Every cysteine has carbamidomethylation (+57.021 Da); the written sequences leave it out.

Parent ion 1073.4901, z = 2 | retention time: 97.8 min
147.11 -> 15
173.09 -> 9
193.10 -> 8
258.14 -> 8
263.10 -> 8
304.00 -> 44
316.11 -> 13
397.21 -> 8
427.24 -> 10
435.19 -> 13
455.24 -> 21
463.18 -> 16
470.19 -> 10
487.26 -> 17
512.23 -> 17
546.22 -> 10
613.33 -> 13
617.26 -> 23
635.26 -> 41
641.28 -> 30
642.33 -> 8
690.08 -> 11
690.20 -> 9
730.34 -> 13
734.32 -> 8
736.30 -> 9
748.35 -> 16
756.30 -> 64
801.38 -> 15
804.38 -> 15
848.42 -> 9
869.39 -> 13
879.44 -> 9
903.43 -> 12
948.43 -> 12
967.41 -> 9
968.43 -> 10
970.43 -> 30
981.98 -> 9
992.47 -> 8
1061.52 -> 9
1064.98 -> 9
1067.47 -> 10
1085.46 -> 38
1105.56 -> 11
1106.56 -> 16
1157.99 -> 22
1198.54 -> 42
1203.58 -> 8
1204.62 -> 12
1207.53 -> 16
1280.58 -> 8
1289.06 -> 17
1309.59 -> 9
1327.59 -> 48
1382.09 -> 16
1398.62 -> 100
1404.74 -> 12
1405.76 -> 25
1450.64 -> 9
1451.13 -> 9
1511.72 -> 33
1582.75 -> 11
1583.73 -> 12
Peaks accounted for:
147.11: y1
173.09: b2
263.10: internal FD
316.11: internal DEA
397.21: y3
435.19: b4
463.18: internal AFDE
512.23: y4
546.22: b5-H2O
617.26: b6-H2O
635.26: b6
641.28: y5
730.34: b7-H2O
748.35: b7
756.30: y6
801.38: b8-H2O
869.39: y7
948.43: b9
970.43: y8
1061.52: b10
1064.98: p-NH3++
1085.46: y9
1198.54: y10
1309.59: y11-H2O
1327.59: y11
1398.62: y12
1511.72: y13
1582.75: y14
Possible sequences:
1. TAFDEAIAELDTLN(deam)EDSYK, 99%
Chemical formula: C93H140N20O38
Monoisotopic mass: 2144.9637 Da
Measured neutral mass: 2144.966 Da

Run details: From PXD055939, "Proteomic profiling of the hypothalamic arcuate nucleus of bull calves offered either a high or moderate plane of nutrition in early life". Organism of origin: Bos taurus. Peptides were generated by digestion with trypsin. The instrument was Q Exactive HF, and the fragmentation method was HCD.